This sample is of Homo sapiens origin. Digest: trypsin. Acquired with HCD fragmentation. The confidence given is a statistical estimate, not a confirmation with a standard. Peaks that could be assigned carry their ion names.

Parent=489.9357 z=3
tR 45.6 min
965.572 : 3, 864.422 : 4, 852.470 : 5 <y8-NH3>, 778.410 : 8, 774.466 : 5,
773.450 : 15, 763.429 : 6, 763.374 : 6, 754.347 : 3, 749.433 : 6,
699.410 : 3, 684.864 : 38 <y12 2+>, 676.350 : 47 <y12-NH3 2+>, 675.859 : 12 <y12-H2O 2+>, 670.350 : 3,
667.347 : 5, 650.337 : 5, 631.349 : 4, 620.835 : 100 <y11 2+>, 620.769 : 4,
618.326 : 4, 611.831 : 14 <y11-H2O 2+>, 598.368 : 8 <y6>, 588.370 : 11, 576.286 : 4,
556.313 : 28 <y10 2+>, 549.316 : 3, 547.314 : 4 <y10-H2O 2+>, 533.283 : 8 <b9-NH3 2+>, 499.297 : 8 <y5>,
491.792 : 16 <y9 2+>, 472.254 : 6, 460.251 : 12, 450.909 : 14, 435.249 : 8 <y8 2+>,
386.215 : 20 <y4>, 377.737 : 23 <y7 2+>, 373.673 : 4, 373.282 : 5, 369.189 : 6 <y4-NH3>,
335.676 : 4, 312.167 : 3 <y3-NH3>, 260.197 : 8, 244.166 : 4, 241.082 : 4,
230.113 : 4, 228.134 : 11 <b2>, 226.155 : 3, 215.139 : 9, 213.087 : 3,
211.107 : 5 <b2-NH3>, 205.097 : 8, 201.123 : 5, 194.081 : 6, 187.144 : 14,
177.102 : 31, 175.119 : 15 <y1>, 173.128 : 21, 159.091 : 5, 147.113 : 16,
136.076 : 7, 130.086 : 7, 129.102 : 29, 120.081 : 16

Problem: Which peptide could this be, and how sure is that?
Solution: {"VQEELDRVLGPGR": "99%"}

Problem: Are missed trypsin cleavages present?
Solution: It contains 1, located after R7.

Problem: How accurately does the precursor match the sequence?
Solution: Calculated m/z 489.9353 implies an error of +0.8 ppm.